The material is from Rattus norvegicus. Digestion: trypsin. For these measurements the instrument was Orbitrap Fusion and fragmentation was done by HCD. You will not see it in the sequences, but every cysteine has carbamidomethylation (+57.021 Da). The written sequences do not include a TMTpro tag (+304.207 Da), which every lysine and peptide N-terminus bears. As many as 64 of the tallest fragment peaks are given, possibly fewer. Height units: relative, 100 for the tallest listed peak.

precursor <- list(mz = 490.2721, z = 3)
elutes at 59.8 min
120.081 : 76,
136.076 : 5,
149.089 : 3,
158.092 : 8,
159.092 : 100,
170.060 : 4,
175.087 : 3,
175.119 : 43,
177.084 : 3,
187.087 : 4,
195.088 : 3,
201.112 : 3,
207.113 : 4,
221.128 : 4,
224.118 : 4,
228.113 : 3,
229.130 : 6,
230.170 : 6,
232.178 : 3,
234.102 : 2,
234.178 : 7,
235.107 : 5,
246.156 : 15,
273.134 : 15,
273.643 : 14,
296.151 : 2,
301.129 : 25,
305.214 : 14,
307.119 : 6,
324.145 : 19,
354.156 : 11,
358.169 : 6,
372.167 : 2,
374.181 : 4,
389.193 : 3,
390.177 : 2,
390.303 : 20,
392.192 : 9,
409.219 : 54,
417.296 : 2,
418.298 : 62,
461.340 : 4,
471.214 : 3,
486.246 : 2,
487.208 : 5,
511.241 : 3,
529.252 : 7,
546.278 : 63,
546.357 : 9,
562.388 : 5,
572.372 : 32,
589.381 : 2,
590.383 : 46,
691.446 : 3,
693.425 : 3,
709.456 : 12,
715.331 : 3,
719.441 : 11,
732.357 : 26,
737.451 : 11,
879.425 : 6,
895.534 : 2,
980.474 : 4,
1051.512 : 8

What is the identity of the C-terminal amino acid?
R (arginine).

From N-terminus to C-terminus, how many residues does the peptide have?
Residues: 9.

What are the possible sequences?
LATFWHYAR
P(correct): 99%

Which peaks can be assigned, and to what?
| m/z | ion |
|---|---|
| 120.08 | immonium F |
| 136.08 | immonium Y |
| 158.09 | y1-NH3 |
| 159.09 | immonium W |
| 175.12 | y1 |
| 207.11 | int YA-CO |
| 229.13 | y2-NH3 |
| 235.11 | int YA |
| 246.16 | y2 |
| 273.13 | int HY-CO |
| 273.64 | y4 2+ |
| 296.15 | int WH-CO |
| 301.13 | int HY |
| 305.21 | tag ion |
| 324.15 | int WH |
| 358.17 | y5-NH3 2+ |
| 372.17 | int HYA |
| 390.30 | a1 |
| 392.19 | y3-NH3 |
| 409.22 | y3 |
| 418.30 | b1 |
| 461.34 | a2 |
| 471.21 | int FWH |
| 487.21 | int WHY |
| 529.25 | y4-NH3 |
| 546.28 | y4 |
| 562.39 | a3 |
| 572.37 | b3-H2O |
| 590.38 | b3 |
| 709.46 | a4 |
| 715.33 | y5-NH3 |
| 719.44 | b4-H2O |
| 732.36 | y5 |
| 737.45 | b4 |
| 879.43 | y6 |
| 980.47 | y7 |
| 1051.51 | y8 |

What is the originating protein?
ATP synthase F(0) complex subunit g, mitochondrial (Atp5mg, Q6PDU7), residues 27 to 35.